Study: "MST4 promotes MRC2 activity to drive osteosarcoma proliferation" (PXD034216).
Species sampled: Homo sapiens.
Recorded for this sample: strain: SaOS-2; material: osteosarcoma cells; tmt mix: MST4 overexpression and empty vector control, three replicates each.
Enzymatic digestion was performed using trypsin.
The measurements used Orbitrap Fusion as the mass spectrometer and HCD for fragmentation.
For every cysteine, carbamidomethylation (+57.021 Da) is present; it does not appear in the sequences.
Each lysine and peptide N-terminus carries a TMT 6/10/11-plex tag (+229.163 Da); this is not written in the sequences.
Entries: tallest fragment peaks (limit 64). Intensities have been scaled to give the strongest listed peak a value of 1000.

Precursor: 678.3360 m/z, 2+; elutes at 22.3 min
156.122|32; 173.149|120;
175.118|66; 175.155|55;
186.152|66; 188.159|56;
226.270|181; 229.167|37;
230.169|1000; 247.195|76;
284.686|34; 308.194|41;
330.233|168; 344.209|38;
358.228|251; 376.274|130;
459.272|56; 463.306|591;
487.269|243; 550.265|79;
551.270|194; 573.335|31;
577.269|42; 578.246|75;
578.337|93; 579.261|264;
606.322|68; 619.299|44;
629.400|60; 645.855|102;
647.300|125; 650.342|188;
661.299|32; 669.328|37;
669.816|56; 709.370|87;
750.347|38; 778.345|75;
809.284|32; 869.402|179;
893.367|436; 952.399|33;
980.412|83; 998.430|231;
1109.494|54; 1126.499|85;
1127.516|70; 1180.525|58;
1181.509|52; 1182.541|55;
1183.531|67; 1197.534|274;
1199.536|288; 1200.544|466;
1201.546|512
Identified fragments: 376.274 (y1); 463.306 (y2); 578.337 (y3); 709.370 (y4); 869.402 (y5); 358.228 (b1); 487.269 (b2); 647.300 (b3); 778.345 (b4); 893.367 (b5); 330.233 (a1); 459.272 (a2); 619.299 (a3); 750.347 (a4); 669.328 (parent-H2O++); 669.816 (parent-NH3++); 230.169 (intact tag)
Proposed sequence: QECMDSK (99%)
Theoretical neutral mass: 1354.6627 Da; Explained intensity: 46%; Cleavages seen: 6 of 6; Protein match: Heat shock factor protein 1 (HSF1, Q00613); Species: Homo sapiens; Measured neutral mass: 1354.657 Da; Residues the ladder does not order: none